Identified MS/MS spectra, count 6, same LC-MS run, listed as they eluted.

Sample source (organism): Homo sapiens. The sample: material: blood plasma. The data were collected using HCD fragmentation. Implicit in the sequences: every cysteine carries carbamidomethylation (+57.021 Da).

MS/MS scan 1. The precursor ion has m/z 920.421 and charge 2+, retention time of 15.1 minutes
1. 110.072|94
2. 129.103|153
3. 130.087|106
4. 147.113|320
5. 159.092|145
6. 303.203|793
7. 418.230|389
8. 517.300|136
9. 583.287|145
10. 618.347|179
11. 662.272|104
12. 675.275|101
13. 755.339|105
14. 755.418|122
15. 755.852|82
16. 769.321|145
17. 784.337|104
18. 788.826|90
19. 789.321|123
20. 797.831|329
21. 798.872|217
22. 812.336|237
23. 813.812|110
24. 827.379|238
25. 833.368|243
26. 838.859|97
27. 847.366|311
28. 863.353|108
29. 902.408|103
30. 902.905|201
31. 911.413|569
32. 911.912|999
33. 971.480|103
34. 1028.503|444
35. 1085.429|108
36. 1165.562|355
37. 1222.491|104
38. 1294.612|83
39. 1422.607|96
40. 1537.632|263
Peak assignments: 110.072 = imm. H, 129.103 = y1-H2O+, 130.087 = y1-NH3+, 147.113 = y1+, 159.092 = imm. W, 303.203 = y3+, 418.230 = y4+, 517.300 = y5+, 583.287 = y11++, 618.347 = y6+, 662.272 = b12++, 675.275 = b6+, 769.321 = b14++, 784.337 = a7+, 788.826 = b15-H2O++, 789.321 = b15-NH3++, 797.831 = b15++, 798.872 = y15++, 812.336 = b7+, 827.379 = y16++, 838.859 = b16-NH3++, 847.366 = b16++, 911.413 = precursor-H2O++, 911.912 = precursor-NH3++, 971.480 = y9+, 1028.503 = y10+, 1085.429 = b10+, 1165.562 = y11+, 1222.491 = b11+, 1294.612 = y12+, 1422.607 = b13+, 1537.632 = b14+
Candidate peptides:
1. WGSTNEHGSEHTVDGVK (prob. 99%)
PTMs: none | Calculated monoisotopic mass: 1838.8184 Da | Order not fixed by the main ion series: S3-N5, S9-E10

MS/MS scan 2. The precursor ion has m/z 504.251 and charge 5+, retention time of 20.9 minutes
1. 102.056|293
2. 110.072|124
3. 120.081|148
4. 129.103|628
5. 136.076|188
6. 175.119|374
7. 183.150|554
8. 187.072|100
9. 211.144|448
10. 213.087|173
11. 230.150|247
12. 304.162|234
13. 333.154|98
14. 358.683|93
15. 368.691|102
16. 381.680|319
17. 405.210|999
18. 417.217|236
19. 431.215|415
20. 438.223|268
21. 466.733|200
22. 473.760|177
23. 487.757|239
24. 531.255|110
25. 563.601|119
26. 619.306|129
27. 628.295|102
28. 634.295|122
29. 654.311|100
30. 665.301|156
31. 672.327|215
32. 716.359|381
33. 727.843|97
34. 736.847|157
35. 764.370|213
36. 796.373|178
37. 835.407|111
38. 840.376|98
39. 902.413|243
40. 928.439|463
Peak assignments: 102.056 = imm. E, 110.072 = imm. H, 175.119 = y1+, 183.150 = a2+, 187.072 = int(EG), 211.144 = b2+, 213.087 = int(PD), 230.150 = int(TK), 304.162 = y2+, 358.683 = y6++, 405.210 = y3+, 438.223 = b9++, 487.757 = b10++, 619.306 = y5+, 672.327 = y12++, 716.359 = y6+, 727.843 = y13-H2O++, 736.847 = y13++, 835.407 = b17-NH3++, 928.439 = y8+
Candidate peptides:
1. LPPTSAHGNVAEGETKPDPDVTER (prob. 90%)
PTMs: none | Calculated monoisotopic mass: 2516.2143 Da | Order not fixed by the main ion series: L1-P2, P3-N9, G13-K16, P17-D18, D20-V21

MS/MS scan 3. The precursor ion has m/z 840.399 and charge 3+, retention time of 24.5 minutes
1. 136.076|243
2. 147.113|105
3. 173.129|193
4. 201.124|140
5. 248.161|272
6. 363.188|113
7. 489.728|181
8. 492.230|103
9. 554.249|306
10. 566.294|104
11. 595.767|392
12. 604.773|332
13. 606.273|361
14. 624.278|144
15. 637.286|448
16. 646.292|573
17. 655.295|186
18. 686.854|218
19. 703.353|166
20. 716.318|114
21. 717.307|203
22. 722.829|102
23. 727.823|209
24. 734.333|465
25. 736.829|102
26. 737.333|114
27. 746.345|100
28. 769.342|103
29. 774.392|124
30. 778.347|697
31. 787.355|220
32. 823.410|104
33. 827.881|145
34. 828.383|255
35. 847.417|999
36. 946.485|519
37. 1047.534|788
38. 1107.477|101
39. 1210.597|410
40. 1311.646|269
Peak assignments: 136.076 = imm. Y, 147.113 = y1+, 173.129 = a2+, 201.124 = b2+, 248.161 = y2+, 363.188 = y3+, 489.728 = b9++, 492.230 = y4+, 554.249 = b10++, 566.294 = b5+, 595.767 = b11-H2O++, 604.773 = b11++, 606.273 = y5+, 646.292 = b12-H2O++, 655.295 = b12++, 703.353 = b6+, 716.318 = y6-H2O+, 717.307 = y6-NH3+, 727.823 = b13-H2O++, 734.333 = y6+, 736.829 = b13++, 737.333 = b13++ M+1, 774.392 = b7+, 778.347 = b14-H2O++, 787.355 = b14++, 827.881 = b15-H2O++, 828.383 = b15-H2O++ M+1, 847.417 = y7+, 946.485 = y8+, 1047.534 = y9+, 1210.597 = y10+, 1311.646 = y11+
Candidate peptides:
1. VTDHIHAGM(ox)ETTYTVLQNEDTK (prob. 99%)
PTMs: oxidation on M9 | Calculated monoisotopic mass: 2518.1646 Da | Order not fixed by the main ion series: V1-T2, D3-I5, G8-M9

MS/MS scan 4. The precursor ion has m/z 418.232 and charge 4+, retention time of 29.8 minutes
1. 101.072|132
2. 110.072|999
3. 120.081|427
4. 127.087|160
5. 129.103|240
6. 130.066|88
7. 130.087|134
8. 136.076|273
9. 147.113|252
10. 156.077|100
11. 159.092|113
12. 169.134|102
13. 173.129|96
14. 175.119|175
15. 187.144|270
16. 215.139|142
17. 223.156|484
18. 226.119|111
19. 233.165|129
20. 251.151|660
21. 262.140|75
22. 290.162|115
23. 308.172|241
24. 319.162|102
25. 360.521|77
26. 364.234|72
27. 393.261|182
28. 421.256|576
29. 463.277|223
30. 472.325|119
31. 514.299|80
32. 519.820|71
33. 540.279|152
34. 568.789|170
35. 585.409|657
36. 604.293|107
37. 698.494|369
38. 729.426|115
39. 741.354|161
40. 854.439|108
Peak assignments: 101.072 = imm. Q, 110.072 = imm. H, 129.103 = y1-H2O+, 130.087 = y1-NH3+, 147.113 = y1+, 223.156 = a2+, 226.119 = int(PQ), 251.151 = b2+, 262.140 = y2+, 290.162 = b3-H2O+, 308.172 = b3+, 319.162 = y3+, 360.521 = y10+++, 393.261 = a4+, 421.256 = b4+, 540.279 = y10++, 568.789 = y11++, 604.293 = y6+, 741.354 = y7+, 854.439 = y8+
Candidate peptides:
1. HLGILGPQLHADVGDK (prob. 99%)
PTMs: none | Calculated monoisotopic mass: 1668.8948 Da | Order not fixed by the main ion series: H1-L2, P7-Q8, A11-V13

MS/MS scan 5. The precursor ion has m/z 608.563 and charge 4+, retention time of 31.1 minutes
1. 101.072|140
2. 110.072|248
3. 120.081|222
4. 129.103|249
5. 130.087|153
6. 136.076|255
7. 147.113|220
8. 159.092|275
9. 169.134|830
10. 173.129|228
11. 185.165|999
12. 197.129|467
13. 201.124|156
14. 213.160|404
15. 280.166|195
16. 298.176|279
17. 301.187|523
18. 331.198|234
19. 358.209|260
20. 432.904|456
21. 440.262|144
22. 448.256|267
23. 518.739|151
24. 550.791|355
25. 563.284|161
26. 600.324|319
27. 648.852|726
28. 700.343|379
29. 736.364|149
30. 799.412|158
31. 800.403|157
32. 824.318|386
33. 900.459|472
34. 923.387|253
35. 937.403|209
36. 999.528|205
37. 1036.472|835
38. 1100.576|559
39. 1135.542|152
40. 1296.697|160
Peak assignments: 101.072 = imm. Q, 110.072 = imm. H, 120.081 = imm. F, 129.103 = y1-H2O+, 130.087 = y1-NH3+, 147.113 = y1+, 169.134 = int(VP-CO), 173.129 = int(VT-CO), 185.165 = a2+, 197.129 = int(VP), 201.124 = int(VT), 213.160 = b2+, 280.166 = int(PVT-H2O), 298.176 = int(PVT), 301.187 = y3+, 432.904 = y12+++, 448.256 = y4+, 518.739 = b10++, 550.791 = y10++, 563.284 = y5+, 600.324 = y11++, 648.852 = y12++, 700.343 = y6+, 736.364 = b7+, 799.412 = y7+, 900.459 = y8+, 999.528 = y9+, 1036.472 = b10+, 1100.576 = y10+, 1135.542 = b11+, 1296.697 = y12+
Candidate peptides:
1. VLEAHDAQGDVPVTVTVHDFPGK (prob. 99%)
PTMs: none | Calculated monoisotopic mass: 2430.2179 Da | Order not fixed by the main ion series: V1-L2, E3-A7, Q8-D10, P21-G22

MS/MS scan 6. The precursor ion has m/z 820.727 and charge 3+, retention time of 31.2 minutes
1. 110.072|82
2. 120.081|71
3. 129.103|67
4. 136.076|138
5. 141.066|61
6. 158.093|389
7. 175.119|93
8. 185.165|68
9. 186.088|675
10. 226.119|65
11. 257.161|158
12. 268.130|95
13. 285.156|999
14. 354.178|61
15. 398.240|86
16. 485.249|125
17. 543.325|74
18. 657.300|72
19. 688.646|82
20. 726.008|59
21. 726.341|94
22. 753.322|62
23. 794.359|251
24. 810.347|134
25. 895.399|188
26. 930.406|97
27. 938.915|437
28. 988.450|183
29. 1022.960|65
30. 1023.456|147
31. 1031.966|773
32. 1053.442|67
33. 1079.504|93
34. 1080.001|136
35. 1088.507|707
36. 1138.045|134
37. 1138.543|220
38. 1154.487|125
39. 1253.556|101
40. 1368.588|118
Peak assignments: 110.072 = imm. H, 120.081 = imm. F, 136.076 = imm. Y, 158.093 = a2+, 175.119 = y1+, 186.088 = b2+, 257.161 = a3+, 268.130 = b3-NH3+, 285.156 = b3+, 398.240 = b4+, 485.249 = y3+, 657.300 = y5+, 726.008 = y20+++, 726.341 = y20+++ M+1, 753.322 = y13++, 794.359 = y6+, 810.347 = y14++, 895.399 = y16++, 930.406 = y17-NH3++, 938.915 = y17++, 1022.960 = y19-H2O++, 1023.456 = y19-NH3++, 1031.966 = y19++, 1053.442 = y9+, 1079.504 = y20-H2O++, 1080.001 = y20-NH3++, 1088.507 = y20++, 1138.045 = y21++, 1138.543 = y21++ M+1, 1154.487 = y10+, 1253.556 = y11+, 1368.588 = y12+
Candidate peptides:
1. NAVISVSGINHDVTSGDHGDYFR (prob. 99%)
PTMs: none | Calculated monoisotopic mass: 2459.1466 Da | Order not fixed by the main ion series: N1-A2, S5-V6, G8-I9, S15-D17, G19-D20, Y21-F22